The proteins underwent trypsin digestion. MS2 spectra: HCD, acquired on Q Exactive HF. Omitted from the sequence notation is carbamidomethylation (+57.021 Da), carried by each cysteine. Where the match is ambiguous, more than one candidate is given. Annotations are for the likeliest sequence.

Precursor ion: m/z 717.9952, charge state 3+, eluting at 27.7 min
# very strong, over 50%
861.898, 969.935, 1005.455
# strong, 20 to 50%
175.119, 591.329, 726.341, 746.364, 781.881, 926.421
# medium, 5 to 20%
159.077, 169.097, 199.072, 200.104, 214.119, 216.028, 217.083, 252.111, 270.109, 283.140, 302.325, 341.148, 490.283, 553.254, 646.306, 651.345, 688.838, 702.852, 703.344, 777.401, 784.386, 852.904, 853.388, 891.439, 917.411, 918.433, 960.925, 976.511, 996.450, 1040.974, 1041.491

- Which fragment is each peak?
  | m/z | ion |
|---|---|
| 175.119 | y1+ |
| 490.283 | y4+ |
| 591.329 | y5+ |
| 891.439 | y8+ |
| 646.306 | y11++ |
| 702.852 | y12++ |
| 746.364 | y13++ |
| 781.881 | y14++ |
| 861.898 | y15++ |
| 926.421 | y16++ |
| 969.935 | y17++ |
| 1005.455 | y18++ |
| 1040.974 | y19++ |
| 214.119 | b3+ |
| 703.344 | y6-NH3+ |
| 853.388 | y15-NH3++ |
| 917.411 | y16-H2O++ |
| 960.925 | y17-H2O++ |
| 996.450 | y18-H2O++ |
| 283.140 | b4-H2O+ |
| 159.077 | AS internal |
| 199.072 | SE-H2O internal |
| 217.083 | SE internal |

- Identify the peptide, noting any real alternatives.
  - AAASECASLRDENGETALMR, 99%

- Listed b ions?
  b3.

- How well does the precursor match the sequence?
  The mass error is -2.2 ppm, as the calculated m/z is 717.9968.

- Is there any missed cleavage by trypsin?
  The chain stayed uncut after R10, which makes 1.